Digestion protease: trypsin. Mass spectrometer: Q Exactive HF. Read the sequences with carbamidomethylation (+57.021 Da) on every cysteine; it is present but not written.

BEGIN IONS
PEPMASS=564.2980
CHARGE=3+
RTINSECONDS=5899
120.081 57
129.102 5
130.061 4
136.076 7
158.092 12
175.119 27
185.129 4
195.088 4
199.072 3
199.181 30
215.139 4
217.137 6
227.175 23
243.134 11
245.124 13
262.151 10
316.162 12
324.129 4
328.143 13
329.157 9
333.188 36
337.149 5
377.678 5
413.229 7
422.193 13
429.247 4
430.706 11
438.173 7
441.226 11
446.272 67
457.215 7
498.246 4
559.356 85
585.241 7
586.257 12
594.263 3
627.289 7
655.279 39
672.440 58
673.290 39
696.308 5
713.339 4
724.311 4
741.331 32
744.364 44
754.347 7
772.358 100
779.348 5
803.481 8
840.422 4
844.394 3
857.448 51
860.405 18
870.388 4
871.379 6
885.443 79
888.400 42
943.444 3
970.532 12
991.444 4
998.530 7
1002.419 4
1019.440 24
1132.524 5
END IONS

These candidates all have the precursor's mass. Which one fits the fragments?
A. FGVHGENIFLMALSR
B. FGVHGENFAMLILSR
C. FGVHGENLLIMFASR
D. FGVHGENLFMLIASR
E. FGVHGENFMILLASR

The peptide is FGVHGENFMILLASR (E).

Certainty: 99%
Identified fragments: y5+ (559.356) | y4+ (446.272) | y6+ (672.440) | immonium F (120.081) | b8+ (888.400) | y3+ (333.188) | b7+ (741.331) | int. IL-CO (199.181) | y1+ (175.119) | b9+ (1019.440) | int. IL (227.175) | a8+ (860.405) | y2-NH3+ (245.124) | y1-NH3+ (158.092) | y3-NH3+ (316.162) | b4+ (441.226) | y2+ (262.151) | y7+ (803.481) | int. HGEN (438.173) | a4+ (413.229) | b6+ (627.289) | b8-NH3+ (871.379) | b10+ (1132.524) | b5+ (498.246) | b8-H2O+ (870.388) | y4-NH3+ (429.247) | int. HG (195.088) | a7+ (713.339) | a9+ (991.444) | b9-NH3+ (1002.419) | int. LA (185.129) | b7-NH3+ (724.311) | int. HGE (324.129)